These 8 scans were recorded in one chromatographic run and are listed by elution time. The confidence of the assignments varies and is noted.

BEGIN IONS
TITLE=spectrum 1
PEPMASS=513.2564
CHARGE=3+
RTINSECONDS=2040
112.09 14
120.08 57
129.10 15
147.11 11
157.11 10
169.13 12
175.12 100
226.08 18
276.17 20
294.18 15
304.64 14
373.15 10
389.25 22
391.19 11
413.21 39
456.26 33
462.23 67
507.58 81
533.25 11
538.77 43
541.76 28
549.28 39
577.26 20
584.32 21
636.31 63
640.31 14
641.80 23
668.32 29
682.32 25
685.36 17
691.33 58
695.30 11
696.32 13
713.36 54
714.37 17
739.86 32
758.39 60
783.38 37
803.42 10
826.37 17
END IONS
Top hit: RVAEQELLDASER plus a sodium ion in place of a proton (+21.982 Da), site not determined (prob. 0.90)
Peak labels: 112.09 imm. R-NH3; 120.08 b2-NH3^2; 157.11 y1-H2O; 175.12 y1; 391.19 y3; 456.26 b4; 462.23 y4; 507.58 precursor-NH3^3; 533.25 y9-NH3^2; 538.77 b9^2; 541.76 y9^2; 577.26 y5; 584.32 b5; 641.80 y11^2; 682.32 b12^2; 691.33 y12^2; 803.42 y7

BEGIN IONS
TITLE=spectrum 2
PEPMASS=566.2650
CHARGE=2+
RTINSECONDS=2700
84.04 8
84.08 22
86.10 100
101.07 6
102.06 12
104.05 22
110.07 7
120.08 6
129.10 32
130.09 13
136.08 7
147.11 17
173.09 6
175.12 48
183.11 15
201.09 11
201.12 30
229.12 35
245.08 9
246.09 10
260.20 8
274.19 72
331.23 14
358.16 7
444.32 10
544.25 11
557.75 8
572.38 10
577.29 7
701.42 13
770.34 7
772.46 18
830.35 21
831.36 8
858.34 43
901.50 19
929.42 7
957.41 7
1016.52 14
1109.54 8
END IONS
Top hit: no reliable match

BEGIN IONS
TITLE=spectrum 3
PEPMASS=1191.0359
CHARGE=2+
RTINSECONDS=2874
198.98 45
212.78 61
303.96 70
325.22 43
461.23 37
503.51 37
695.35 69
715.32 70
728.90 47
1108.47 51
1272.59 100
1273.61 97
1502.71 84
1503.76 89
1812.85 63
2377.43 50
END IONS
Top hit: AFPDHFTYEPHEVDATQGYR as its M+1 isotope (prob. 0.60) / none of these (prob. 0.40)
Peak labels: 695.35 y6; 715.32 b6; 1108.47 b9; 1272.59 y11; 1812.85 y15

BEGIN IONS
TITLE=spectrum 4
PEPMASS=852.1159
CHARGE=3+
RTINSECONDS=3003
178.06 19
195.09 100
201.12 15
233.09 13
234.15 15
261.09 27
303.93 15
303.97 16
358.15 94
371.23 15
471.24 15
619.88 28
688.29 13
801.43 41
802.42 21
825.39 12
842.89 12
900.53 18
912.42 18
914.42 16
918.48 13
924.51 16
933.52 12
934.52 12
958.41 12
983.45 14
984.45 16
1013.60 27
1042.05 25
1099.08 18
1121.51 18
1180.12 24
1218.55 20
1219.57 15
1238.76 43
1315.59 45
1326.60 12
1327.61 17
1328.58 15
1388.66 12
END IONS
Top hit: GHYIGC(cam)PSAKEDPKLVWAANVLK as its M+1 isotope (prob. 0.90)
Elemental formula: C116H181N31O32S; Theoretical neutral mass: 2552.3210 Da; Order not shown by the fragments: G1-H2, G5-C6, P7-D12, P13-L15, V16-K23
Peak labels: 195.09 b2; 358.15 b3; 471.24 b4; 619.88 y11^2; 688.29 b6; 900.53 y8; 933.52 y17^2; 1042.05 y19^2; 1180.12 y21^2; 1238.76 y11

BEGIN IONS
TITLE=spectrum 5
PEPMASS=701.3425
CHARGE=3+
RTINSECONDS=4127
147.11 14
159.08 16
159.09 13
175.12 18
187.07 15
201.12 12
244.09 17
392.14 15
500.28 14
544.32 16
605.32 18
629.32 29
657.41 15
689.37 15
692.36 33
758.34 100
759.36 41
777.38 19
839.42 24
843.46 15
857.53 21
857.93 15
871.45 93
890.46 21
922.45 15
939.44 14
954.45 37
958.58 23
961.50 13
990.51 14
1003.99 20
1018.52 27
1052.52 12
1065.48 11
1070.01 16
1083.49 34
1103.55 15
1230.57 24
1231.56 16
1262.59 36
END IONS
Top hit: RTEIEEIFEDFSSDKQK as its M+1 isotope (prob. 0.99)
Elemental formula: C91H141N23O34; Theoretical neutral mass: 2100.0011 Da; Order not shown by the fragments: R1-E3, E6-I7, S13-Q16
Peak labels: 147.11 y1; 392.14 FED internal; 500.28 b4; 605.32 y5; 629.32 b5; 692.36 y6; 839.42 y7; 843.46 a7; 857.93 y14^2; 871.45 b7; 954.45 y8; 1018.52 b8; 1065.48 y9-H2O; 1083.49 y9; 1230.57 y10; 1262.59 b10

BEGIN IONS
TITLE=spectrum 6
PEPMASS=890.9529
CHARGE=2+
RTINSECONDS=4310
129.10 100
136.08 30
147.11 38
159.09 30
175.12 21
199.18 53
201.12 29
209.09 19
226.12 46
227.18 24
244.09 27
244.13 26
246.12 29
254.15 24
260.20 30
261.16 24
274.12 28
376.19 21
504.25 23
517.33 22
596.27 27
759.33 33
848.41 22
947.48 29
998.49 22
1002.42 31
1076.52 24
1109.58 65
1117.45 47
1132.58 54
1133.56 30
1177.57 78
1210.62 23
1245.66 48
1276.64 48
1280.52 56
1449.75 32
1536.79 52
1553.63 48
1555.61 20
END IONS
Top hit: DKSGFIEEDELGSILK as its M+1 isotope (prob. 0.90)
Elemental formula: C78H126N18O29; Theoretical neutral mass: 1778.8938 Da; Order not shown by the fragments: D1-K2, G4-F5, E7-L11, G12-I14
Peak labels: 129.10 y1-H2O; 147.11 y1; 226.12 b2-H2O; 244.13 b2; 260.20 y2; 517.33 y5; 1132.58 y10; 1245.66 y11; 1449.75 y13; 1536.79 y14

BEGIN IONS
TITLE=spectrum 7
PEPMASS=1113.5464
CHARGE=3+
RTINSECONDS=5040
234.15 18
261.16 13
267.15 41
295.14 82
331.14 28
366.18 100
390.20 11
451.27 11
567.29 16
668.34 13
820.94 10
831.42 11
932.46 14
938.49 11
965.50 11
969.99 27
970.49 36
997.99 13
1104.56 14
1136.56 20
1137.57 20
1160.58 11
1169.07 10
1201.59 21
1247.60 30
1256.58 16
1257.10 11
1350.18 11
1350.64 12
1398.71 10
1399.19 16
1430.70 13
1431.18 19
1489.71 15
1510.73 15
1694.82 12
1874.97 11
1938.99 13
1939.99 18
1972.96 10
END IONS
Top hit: FFAIC(cam)GLQEGFEPFAINM(ox)QRPVTTWFSK as its M+1 isotope (prob. 0.90)
Elemental formula: C156H225N37O41S2; Theoretical neutral mass: 3336.6100 Da; Order not shown by the fragments: I4-C5, G6-E9, G10-E12, P13-I16, N17-R20, P21-T23, W25-F26, S27-K28
Peak labels: 234.15 y2; 267.15 a2; 295.14 b2; 331.14 IC(cam)G internal; 366.18 b3; 567.29 y4; 668.34 y5; 965.50 y8; 969.99 y16^2; 970.49 y16^2 iso1; 1104.56 y9-NH3; 1136.56 y19^2; 1256.58 y21-NH3^2; 1350.18 y23^2; 1510.73 y12; 1938.99 y16; 1939.99 y16 iso1

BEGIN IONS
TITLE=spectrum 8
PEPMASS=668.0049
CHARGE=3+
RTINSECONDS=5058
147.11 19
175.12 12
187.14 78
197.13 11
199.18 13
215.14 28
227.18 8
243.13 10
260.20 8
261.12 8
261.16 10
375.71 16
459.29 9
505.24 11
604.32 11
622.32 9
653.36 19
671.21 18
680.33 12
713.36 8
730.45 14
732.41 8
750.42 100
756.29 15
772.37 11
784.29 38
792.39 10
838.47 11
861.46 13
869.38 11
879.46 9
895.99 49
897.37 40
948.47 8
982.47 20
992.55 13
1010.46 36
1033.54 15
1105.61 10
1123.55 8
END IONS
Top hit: DSC(cam)SAQILILEPPYFVK with a sodium ion in place of a proton (+21.982 Da); the site is not settled (prob. 0.90)
Peak labels: 147.11 y1; 197.13 y3^2; 199.18 IL-CO internal; 215.14 LE-CO internal; 227.18 IL internal; 243.13 LE internal; 261.12 PY internal; 375.71 y6^2; 505.24 PPYF internal; 604.32 PPYFV internal; 653.36 y5; 671.21 b6; 750.42 y6; 756.29 a7; 784.29 b7; 861.46 y7-H2O; 869.38 a8; 879.46 y7; 897.37 b8; 982.47 a9; 992.55 y8; 1010.46 b9; 1105.61 y9; 1123.55 b10

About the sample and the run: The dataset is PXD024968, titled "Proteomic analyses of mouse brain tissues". Organism of origin: Mus musculus. Tissue proteins run briefly into an SDS-PAGE gel, single band excised, trypsin digested; label-free shotgun LC-MS/MS on a Q Exactive HF; Mascot search against mouse SwissProt. Proteolysis was carried out with trypsin. Note that the data were acquired on Q Exactive HF with HCD fragmentation.